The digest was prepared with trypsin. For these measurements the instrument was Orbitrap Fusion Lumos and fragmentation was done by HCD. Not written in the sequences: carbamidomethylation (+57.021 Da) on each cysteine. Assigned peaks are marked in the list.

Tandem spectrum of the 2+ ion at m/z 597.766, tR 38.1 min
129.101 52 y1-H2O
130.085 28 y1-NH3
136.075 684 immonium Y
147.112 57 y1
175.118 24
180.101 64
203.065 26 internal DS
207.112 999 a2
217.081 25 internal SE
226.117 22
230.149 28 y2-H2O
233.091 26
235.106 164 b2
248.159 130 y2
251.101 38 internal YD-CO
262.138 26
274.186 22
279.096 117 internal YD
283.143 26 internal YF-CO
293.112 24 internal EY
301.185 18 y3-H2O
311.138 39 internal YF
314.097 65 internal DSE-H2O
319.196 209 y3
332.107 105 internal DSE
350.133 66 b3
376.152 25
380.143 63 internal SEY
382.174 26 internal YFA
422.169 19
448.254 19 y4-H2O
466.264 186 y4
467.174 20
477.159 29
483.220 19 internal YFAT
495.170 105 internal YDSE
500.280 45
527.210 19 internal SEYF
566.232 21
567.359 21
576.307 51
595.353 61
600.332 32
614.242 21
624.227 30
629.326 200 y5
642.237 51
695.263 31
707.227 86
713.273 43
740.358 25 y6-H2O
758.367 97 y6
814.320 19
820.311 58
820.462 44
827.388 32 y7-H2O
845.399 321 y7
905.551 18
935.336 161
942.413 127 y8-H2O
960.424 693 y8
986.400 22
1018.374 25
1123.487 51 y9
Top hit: AYDSEYFATK - 99%
Formula: C55H75N11O19
Calculated mass: 1193.5241 Da
Share of listed intensity explained: 81%
Cleavages seen: 9 of 9
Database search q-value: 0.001
Measured neutral mass: 1193.517 Da
Termini: one end was not made by the enzyme
Order not fixed by the main ion series: none